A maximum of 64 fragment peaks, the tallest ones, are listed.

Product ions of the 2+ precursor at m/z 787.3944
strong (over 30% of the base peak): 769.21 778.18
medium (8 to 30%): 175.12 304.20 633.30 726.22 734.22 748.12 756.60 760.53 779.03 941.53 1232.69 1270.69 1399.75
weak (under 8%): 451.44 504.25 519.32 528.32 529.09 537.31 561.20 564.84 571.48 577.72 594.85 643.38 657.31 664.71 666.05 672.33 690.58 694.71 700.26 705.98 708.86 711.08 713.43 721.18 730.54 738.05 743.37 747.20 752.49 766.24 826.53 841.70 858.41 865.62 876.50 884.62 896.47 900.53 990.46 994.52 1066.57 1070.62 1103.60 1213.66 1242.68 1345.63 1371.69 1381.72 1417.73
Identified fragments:
m/z 175.12: y1
m/z 304.20: y2
m/z 504.25: y4
m/z 633.30: y5
m/z 990.46: y8
m/z 1103.60: y9
m/z 1232.69: y10
m/z 826.53: b6
m/z 941.53: b7
m/z 1070.62: b8
m/z 1270.69: b10
m/z 1399.75: b11
m/z 1381.72: b11-18
m/z 1242.68: a10
m/z 778.18: p-18^2+
Leading candidate: K[Carbamidomethyl]RELIEDEAEER
Assignment confidence: tentative
Not ruled out: [Carbamidomethyl]-KRELIEDEAEER - doubtful
Same sequence; the site is what is uncertain.

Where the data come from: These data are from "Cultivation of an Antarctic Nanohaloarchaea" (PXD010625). The sample: run type: fraction series; organism: Candidatus Nanohaloarchaeum antarcticus with Halorubrum lacusprofundi (enrichment co-culture); material: cells (whole cell protein extract); extract: SDS-PAGE gel slice, in-gel trypsin digest; fraction: gel slice below 52 kDa. The enzyme used for digestion was trypsin. Acquisition was done on Orbitrap Fusion Lumos. MS2 resolution: low (0.5 m/z tolerance).